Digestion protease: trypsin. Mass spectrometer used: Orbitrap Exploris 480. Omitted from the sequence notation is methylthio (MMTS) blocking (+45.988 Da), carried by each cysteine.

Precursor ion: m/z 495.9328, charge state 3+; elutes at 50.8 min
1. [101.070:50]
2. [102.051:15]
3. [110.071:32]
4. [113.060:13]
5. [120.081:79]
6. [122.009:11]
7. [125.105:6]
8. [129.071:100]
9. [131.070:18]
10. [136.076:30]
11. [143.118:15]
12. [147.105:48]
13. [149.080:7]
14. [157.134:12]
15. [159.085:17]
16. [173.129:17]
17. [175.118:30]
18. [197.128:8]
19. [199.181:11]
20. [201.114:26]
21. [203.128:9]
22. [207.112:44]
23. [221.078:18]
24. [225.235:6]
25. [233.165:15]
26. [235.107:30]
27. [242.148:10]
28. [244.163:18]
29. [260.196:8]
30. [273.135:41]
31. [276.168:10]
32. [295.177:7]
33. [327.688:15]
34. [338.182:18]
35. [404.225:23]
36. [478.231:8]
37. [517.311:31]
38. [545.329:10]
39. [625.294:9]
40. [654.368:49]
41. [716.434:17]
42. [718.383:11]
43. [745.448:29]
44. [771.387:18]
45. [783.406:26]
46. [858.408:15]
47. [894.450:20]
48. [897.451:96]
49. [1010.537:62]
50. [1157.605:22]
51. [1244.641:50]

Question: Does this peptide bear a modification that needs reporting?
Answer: Modifications to report: none.

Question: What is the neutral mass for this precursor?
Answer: With 1.00728 as the proton mass, (m/z − 1.00728) × 3 = 1484.777 Da.

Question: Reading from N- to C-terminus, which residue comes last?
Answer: Residue: arginine (R).

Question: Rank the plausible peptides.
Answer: GALSFLNEHLQTR
Posterior probability: 99%
Close rivals: -

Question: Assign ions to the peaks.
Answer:
101.07 → a2
110.07 → immonium H
120.08 → immonium F
175.12 → y1
207.11 → internal SF-CO
235.11 → internal SF
242.15 → b3
276.17 → y2
327.69 → y5^2
404.23 → y3
517.31 → y4
654.37 → y5
783.41 → y6
897.45 → y7
1010.54 → y8
1157.61 → y9
1244.64 → y10

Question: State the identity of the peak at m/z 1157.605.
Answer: The peak at m/z 1157.605 comes from y9, that is, the last 9 residues (FLNEHLQTR), charge 1+.

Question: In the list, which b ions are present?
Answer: b3.